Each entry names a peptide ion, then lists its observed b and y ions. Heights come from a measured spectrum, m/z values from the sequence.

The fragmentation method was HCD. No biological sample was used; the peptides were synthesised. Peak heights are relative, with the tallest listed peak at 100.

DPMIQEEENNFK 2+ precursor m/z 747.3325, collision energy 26
147.113(5) y1
213.087(21) b2
294.181(7) y2
344.127(94) b3
408.224(4) y3
457.212(43) b4
519.230(5) y8(2+)
522.267(9) y4
575.772(5) y9(2+)
585.270(15) b5
641.293(5) y10(2+)
651.310(10) y5
689.819(16) y11(2+)
714.313(10) b6
780.352(23) y6
843.355(4) b7
909.395(43) y7
972.398(3) b8
1037.453(100) y8
1086.441(1) b9
1150.537(39) y9
1200.484(2) b10
1281.578(13) y10
1347.552(2) b11

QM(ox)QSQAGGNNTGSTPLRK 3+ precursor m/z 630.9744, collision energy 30
147.113(15) y1
276.101(27) b2
430.253(12) y8(2+)
487.275(11) y9(2+)
513.351(49) y4
601.318(89) y12(2+)
614.398(13) y5
636.836(100) y13(2+)
700.866(49) y14(2+)
744.382(55) y15(2+)
758.452(86) y7
808.411(44) y16(2+)
859.500(24) y8
973.543(12) y9

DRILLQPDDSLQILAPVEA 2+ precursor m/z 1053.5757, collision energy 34
219.098(14) y2
272.135(2) b2
318.166(8) y3
385.219(2) b3
415.219(100) y4
486.256(24) y5
498.303(6) b4
577.296(8) b10(2+)
599.340(2) y6
611.388(15) b5
633.838(6) b11(2+)
697.867(18) b12(2+)
739.446(48) b6
754.409(18) b13(2+)
810.951(3) b14(2+)
836.499(1) b7
846.470(2) b15(2+)
951.526(9) b8
1066.553(13) b9
1153.585(5) b10
1266.669(6) b11
1394.727(10) b12
1507.812(3) b13
1620.896(3) b14
1691.933(4) b15

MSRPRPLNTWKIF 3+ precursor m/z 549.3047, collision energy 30
166.086(21) y1
279.170(12) y2
314.671(1) b5(2+)
375.181(2) b3
407.265(1) y3
476.761(2) b8(2+)
527.285(8) b9(2+)
620.324(31) b10(2+)
628.335(1) b5
636.367(1) y10(2+)
684.372(100) b11(2+)
740.914(9) b12(2+)
808.435(1) y6